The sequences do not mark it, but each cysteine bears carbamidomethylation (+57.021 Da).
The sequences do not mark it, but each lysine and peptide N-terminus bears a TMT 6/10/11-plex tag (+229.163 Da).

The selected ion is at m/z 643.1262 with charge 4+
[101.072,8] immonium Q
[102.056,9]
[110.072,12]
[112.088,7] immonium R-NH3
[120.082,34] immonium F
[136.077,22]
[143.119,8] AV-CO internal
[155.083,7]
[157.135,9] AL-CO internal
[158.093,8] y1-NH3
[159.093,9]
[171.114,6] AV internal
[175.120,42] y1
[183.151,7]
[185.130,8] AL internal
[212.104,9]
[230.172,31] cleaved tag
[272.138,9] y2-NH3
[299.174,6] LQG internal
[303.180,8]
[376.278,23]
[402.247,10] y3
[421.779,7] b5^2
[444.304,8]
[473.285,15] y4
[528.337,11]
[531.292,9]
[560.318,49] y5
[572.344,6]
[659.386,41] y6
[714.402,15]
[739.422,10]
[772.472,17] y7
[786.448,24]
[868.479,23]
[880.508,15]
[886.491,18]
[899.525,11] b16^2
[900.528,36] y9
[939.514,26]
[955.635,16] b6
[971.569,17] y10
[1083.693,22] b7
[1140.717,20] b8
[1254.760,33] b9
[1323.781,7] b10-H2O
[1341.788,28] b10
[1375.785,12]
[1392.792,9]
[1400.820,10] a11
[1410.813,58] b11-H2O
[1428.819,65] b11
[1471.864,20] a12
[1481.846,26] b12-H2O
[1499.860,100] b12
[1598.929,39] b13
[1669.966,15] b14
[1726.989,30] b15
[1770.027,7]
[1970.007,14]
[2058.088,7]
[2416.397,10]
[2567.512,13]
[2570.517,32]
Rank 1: RIPFVLQGNSSAVAGALVSAINR
Assignment confidence: 0.99
Molecular formula: C111[13C]4H194N33[15N]O32
Mass error: +2.1 ppm
Intensity explained: 70%
Cleavages seen: 17 of 22
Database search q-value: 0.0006
Protein: ABC-type transporter, periplasmic component: HAAT family (H16_A1043, Q0KCT6)
Location: 98-120
Precursor neutral mass: 2568.476 Da
Order taken from the database: R1-V5, I21-N22

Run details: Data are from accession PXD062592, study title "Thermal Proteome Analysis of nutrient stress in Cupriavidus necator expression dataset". Organism(s): Cupriavidus necator H16. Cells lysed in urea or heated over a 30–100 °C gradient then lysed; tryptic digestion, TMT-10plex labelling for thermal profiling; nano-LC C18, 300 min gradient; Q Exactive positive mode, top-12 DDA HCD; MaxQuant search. The sample: strain: H16; material: cells. Protease: trypsin. MS/MS acquired on Q Exactive. Multiply charged fragments may be listed at their singly charged m/z, since the data were charge-deconvoluted.